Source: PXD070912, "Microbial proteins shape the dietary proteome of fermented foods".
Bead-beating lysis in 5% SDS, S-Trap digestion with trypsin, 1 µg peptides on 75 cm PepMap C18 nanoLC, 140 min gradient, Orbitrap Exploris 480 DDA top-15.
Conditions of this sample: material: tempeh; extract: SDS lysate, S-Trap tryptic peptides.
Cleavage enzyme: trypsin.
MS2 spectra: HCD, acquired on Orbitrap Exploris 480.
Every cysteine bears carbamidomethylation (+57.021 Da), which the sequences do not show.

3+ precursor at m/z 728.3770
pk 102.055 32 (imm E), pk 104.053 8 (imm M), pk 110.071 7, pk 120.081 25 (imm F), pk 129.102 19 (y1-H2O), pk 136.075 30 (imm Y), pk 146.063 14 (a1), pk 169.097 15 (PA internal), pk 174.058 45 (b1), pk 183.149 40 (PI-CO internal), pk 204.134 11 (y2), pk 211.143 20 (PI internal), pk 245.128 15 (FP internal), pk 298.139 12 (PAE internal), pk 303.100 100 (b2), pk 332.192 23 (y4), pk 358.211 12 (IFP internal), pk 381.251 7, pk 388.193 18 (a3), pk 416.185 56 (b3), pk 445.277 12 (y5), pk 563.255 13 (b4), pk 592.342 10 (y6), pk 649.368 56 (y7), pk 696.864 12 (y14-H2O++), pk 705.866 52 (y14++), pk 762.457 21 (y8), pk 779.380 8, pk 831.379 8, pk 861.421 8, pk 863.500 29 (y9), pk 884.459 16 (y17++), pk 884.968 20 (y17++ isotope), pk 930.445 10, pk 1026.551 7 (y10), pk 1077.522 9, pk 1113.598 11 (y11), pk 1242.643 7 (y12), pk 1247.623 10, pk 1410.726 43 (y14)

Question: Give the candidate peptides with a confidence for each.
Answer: [+42.0106]-MEIFPIPAESYTLGFIGAGK [0.99]

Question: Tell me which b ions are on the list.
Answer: b1, b2, b3 and b4.